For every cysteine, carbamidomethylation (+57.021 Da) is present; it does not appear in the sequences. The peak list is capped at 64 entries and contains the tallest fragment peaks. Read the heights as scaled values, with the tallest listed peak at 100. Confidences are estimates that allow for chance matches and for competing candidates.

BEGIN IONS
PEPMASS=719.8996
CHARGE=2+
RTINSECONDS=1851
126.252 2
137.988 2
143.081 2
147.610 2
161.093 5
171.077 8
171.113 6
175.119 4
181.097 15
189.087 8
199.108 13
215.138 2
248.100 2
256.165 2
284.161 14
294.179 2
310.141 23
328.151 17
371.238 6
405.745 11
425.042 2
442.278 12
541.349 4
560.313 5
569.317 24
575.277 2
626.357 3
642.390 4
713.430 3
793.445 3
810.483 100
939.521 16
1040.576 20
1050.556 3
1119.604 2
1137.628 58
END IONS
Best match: STLPTEPATVAPVR
Est. probability: 0.99
Mods: none
Elemental formula: C63H107N17O21
Calculated monoisotopic mass: 1437.7827 Da
Precursor error: +1.3 ppm
Species: Escherichia coli
Observed mass: 1437.785 Da
Order not fixed by the main ion series: S1-T2, P12-V13
Identified fragments: {"y1 +R": 175.119, "y3 +PV": 371.238, "y4 +A": 442.278, "y5 +V": 541.349, "y6 +T": 642.390, "y7 +A": 713.430, "y8 +P": 810.483, "y8++": 405.745, "y9 +E": 939.521, "y10 +T": 1040.576, "y11 +P": 1137.628, "y11++": 569.317, "b2 +ST": 189.087, "y11-H2O++": 560.313, "b2-H2O": 171.077, "b3-H2O": 284.161, "b11-H2O": 1050.556, "a2": 161.093, "int VA": 171.113, "int PT-H2O": 181.097, "int PT": 199.108, "int TL": 215.138, "int PTE-H2O": 310.141, "int PTE": 328.151}

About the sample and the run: Species listed for the study: Escherichia coli and Saccharomyces cerevisiae. The sample: material: recombinant Trx-Pol32 RBM (aa 248-264) fusion protein expressed in E. coli; treatment: in vitro kinase reaction with TAP-tagged Cka2. The protease here was trypsin. The instrument was Orbitrap Exploris 480, and the fragmentation method was HCD.